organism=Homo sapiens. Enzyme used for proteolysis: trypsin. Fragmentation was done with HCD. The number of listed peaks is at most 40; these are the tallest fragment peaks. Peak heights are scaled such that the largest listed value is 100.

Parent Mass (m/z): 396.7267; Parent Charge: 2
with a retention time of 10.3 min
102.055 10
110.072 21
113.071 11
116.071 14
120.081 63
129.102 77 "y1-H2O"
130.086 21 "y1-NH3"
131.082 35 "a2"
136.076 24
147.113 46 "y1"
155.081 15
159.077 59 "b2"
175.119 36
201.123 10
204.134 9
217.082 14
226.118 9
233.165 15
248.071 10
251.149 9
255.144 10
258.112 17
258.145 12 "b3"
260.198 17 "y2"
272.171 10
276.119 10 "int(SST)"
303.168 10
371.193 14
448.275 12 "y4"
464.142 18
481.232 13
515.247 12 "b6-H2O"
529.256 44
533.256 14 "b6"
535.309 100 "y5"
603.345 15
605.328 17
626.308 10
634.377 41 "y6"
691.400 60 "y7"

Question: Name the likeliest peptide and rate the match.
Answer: TGVSSTIK, firm

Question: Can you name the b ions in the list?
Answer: b2, b3 and b6.

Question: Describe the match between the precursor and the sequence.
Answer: The deviation from the calculated m/z of 396.7267 is 0.0 ppm.